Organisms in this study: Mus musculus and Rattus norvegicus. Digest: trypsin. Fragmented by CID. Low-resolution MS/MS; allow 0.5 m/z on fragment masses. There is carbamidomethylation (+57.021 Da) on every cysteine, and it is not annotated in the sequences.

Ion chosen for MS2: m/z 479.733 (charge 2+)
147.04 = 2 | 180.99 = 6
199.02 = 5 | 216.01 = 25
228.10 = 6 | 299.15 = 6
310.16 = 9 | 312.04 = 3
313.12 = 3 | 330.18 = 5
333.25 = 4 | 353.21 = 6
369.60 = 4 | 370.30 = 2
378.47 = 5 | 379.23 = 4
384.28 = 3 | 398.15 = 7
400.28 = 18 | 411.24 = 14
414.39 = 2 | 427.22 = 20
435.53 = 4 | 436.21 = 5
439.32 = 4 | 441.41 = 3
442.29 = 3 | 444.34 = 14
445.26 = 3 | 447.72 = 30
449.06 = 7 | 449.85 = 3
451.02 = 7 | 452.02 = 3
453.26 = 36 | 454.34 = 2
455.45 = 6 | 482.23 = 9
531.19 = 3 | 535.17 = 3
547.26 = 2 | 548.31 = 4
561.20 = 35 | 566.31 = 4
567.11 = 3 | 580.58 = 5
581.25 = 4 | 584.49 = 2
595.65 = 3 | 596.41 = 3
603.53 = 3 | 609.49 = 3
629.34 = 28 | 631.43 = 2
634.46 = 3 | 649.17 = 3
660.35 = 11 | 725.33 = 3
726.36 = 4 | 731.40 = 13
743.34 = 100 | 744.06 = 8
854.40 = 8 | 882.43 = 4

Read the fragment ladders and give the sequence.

The neutral mass calculated from the precursor m/z 479.733 and charge 2+ is 957.451 Da.

y ladder as read from the C-terminus, with water plus a proton (19.018) as the base:
y1 147.04: +128.02 = K/Q
y2 310.16: +163.12 = Y
y3 411.24: +101.08 = T
y4 482.23: +70.99 = A
y5 629.34: +147.11 = F
y6 743.34: +114.00 = N
Gap between the last y ion and the whole peptide (MH+): 215.12 = a gap that may be K/Q + S, or N + T (this step gives no order)

The b ions, taken from the N-terminus, build up from a proton (1.007):
b2 216.01: +215.00 = a gap that may be K/Q + S, or N + T (this step gives no order)
b3 330.18: +114.17 = N
b5 548.31: +218.13 = a gap that may be A + F, or A + M(+15.99), or M + S (this step gives no order)
From the final b ion to the full peptide (MH+, water subtracted): 392.14 = a gap, not read here

These steps get as far as {215.00}NFATY(K/Q), leaving the gaps open.

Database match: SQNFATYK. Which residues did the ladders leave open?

- SQ: calculated 215.091, observed 215.00
Total: 957.456 Da calculated, 957.451 Da from the precursor.

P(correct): 99%
Explained peaks: 147.04 (y(1)); 310.16 (y(2)); 411.24 (y(3)); 482.23 (y(4)); 629.34 (y(5)); 743.34 (y(6)); 216.01 (b(2)); 330.18 (b(3)); 548.31 (b(5)); 725.33 (y(6)-H2O); 726.36 (y(6)-NH3); 854.40 (y(7)-NH3); 427.22 (y(7)-H2O^2); 199.02 (b(2)-NH3); 312.04 (b(3)-H2O); 531.19 (b(5)-NH3)